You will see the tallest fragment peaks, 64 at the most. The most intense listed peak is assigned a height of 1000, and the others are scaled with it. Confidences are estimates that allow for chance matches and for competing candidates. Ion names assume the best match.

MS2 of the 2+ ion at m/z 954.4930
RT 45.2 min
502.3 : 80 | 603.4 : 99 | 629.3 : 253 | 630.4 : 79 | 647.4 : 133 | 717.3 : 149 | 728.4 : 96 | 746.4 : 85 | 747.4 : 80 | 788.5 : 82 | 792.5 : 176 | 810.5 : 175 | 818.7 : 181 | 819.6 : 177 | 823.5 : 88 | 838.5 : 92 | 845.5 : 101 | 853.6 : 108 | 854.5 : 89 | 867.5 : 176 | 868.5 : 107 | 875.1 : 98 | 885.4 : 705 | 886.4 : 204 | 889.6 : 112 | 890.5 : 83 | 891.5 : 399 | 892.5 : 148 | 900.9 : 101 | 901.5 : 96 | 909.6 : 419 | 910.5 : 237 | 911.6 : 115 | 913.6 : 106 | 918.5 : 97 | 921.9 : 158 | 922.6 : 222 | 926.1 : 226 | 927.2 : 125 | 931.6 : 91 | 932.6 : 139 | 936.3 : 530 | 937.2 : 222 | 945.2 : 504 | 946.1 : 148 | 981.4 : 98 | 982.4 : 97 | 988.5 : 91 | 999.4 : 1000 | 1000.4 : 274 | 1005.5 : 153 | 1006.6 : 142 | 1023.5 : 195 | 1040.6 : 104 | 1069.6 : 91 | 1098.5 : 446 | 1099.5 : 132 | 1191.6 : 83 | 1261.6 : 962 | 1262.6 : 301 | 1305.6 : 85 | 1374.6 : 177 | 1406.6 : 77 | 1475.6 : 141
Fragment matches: 502.3: y4+, 603.4: y5+ +T, 717.3: y6+ +N, 885.4: y8+ +PA, 999.4: y9+ +N, 1098.5: y10+ +V, 1261.6: y11+ +Y, 1374.6: y12+ +I, 1475.6: y13+ +T, 647.4: b6+, 810.5: b7+ +Y, 909.6: b8+ +V, 1023.5: b9+ +N, 1191.6: b11+ +PA, 1305.6: b12+ +N, 1406.6: b13+ +T, 981.4: y9-H2O+, 629.3: b6-H2O+, 792.5: b7-H2O+, 891.5: b8-H2O+, 1005.5: b9-H2O+, 945.2: precursor-H2O++, 886.4: y8+ isotope, 892.5: b8-H2O+ isotope, 910.5: b8+ isotope, 1000.4: y9+ isotope, 1099.5: y10+ isotope, 1262.6: y11+ isotope
Possible peptides:
1. VGLYTIYVNPANTHQFA (90%)
Modifications: none; Calculated monoisotopic mass: 1906.9577 Da; Share of listed intensity explained: 62%; Cleavages seen: 9 of 16; Specificity: one end was not made by the enzyme; Residues whose order the peaks leave open: V1-Y4, P10-A11, H14-A17

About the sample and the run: Conditions of this sample: run type: standard; material: synthetic tryptic peptide pool. Fragmentation was carried out by CID, with Orbitrap Fusion ETD as the instrument. Fragments were measured at unit resolution, so match them within 0.5 m/z. No biological sample was used; the peptides were synthesised.